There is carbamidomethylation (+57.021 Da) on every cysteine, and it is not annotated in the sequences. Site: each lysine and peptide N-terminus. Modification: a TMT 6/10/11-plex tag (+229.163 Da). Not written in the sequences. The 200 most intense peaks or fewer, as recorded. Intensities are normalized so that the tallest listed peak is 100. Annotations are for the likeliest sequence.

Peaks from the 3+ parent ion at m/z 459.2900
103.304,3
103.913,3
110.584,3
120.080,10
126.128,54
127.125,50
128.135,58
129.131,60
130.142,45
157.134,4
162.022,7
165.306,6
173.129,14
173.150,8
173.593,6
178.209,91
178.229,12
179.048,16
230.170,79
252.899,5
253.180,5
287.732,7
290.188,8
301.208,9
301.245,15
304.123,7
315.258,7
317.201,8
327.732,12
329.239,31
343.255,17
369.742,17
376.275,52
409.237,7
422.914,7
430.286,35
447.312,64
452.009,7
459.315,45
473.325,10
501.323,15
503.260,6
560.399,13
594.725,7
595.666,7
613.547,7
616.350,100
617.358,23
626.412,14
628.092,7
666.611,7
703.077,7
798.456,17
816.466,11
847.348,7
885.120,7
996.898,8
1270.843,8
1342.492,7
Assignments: 126.128 [reporter]; 127.125 [reporter]; 128.135 [reporter]; 129.131 [reporter]; 130.142 [reporter]; 230.170 [intact tag]; 301.245 [a1]; 329.239 [b1]; 376.275 [y1]; 430.286 [b2]; 447.312 [y2]; 473.325 [a3]; 501.323 [b3]; 560.399 [y3]; 616.350 [b4]; 617.358 [b4 iso1]; 798.456 [b6-H2O]; 816.466 [b6]
Call: VTADISLAK
How sure: 98%
Could also be: none
Mods: only the fixed ones; Elemental formula: C56[13C]8H112N12[15N]2O18; Mass error: -0.5 ppm; Order not fixed by the main ion series: I5-S6

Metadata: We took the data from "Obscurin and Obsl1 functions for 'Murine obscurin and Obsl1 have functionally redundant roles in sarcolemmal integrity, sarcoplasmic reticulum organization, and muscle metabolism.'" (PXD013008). The analysed material came from Mus musculus. Peptides were produced with trypsin as the protease. Precursors were fragmented using HCD; instrument: LTQ Orbitrap Elite.